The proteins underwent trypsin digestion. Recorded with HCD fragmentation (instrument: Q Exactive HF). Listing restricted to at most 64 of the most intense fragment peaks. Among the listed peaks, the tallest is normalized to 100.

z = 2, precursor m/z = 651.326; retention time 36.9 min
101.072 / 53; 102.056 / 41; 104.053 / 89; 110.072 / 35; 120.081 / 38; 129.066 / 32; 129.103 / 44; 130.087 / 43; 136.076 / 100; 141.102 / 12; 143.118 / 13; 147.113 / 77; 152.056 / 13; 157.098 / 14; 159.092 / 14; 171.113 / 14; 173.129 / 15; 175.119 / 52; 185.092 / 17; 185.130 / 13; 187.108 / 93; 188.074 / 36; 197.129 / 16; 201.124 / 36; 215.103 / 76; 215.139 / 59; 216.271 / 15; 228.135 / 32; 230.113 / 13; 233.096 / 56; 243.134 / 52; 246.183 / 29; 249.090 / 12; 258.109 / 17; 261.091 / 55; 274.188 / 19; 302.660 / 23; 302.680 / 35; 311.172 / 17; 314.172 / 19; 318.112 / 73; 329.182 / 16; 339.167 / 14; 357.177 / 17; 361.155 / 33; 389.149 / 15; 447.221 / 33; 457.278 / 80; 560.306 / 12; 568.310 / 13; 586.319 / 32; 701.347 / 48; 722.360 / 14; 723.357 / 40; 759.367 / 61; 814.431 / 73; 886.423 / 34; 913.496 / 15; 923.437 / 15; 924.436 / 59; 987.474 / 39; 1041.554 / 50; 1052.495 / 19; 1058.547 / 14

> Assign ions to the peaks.
imm E 102.056 | imm M 104.053 | y1-H2O 129.103 | y1-NH3 130.087 | y1 147.113 | int(GAV) 228.135 | a2 233.096 | y2 246.183 | int(EGA) 258.109 | b2 261.091 | int(PNV) 311.172 | b3 318.112 | int(EGAV) 357.177 | a4 361.155 | b4 389.149 | y4 457.278 | y5-H2O 568.310 | y5 586.319 | y6 701.347 | y7 814.431 | y8 913.496 | y10 1041.554

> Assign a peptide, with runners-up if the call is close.
1) MEGAVLDEPNVK: 0.99